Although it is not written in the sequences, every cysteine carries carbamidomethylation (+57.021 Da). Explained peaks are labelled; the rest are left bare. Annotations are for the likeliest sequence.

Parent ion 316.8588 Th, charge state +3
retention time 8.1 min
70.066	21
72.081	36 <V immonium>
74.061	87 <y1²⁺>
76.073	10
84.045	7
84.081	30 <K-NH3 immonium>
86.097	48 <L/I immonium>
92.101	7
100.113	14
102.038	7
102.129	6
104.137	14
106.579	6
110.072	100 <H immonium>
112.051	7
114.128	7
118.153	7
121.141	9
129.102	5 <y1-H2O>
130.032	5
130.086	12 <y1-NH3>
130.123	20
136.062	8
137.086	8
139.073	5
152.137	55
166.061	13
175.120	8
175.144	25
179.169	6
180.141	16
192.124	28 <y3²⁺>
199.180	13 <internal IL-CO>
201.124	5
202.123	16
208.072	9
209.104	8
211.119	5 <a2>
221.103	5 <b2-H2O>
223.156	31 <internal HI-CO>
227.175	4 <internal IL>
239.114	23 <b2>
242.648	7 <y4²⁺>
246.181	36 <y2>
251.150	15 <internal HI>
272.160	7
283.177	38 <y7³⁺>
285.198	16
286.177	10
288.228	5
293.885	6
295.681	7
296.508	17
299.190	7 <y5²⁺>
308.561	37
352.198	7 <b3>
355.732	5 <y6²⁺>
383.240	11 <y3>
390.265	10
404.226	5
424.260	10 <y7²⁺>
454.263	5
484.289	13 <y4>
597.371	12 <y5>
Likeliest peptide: THILTHVK, very high
Mods: none | Elemental formula: C43H73N13O11 | Mass error: -0.7 ppm | Cleavages seen: 7 of 7 | Protein: Transcription factor YY2 (YY2, O15391) | Position in protein: 360-367 | Neutral mass: 947.555 Da | Order not fixed by the main ion series: none

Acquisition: The material is from Homo sapiens. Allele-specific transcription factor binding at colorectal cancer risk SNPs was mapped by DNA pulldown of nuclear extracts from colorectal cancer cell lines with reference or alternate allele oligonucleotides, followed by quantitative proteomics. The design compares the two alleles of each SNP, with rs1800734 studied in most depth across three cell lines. Proteins were cut into peptides with trypsin. Peptides were fragmented with HCD.